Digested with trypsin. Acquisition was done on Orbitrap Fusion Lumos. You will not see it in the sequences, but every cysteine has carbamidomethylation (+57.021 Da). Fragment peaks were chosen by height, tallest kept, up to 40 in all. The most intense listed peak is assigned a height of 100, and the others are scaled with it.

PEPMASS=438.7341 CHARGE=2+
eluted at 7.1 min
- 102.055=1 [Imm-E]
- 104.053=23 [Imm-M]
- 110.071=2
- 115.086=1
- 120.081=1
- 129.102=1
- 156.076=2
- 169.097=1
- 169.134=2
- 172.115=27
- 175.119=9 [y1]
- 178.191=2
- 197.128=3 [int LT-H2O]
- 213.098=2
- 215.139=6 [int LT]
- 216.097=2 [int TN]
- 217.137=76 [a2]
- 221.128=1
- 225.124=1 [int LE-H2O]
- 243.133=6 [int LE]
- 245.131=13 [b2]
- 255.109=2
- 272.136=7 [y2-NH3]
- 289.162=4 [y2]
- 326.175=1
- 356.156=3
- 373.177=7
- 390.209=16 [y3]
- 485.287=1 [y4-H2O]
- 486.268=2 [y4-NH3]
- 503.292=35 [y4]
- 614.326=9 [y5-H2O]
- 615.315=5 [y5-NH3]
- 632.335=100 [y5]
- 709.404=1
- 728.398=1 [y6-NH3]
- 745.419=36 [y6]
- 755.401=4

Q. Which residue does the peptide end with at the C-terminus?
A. Arginine, written R.

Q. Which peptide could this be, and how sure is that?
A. MLELTNR, very strong, 99%

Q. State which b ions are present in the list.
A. b2.

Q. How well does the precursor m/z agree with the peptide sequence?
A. The calculated m/z equals 438.7340; accordingly, the error equals +0.2 ppm.

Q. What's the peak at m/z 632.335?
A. That peak, m/z 632.335, is y5: the last 5 residues (ELTNR), charge 1+.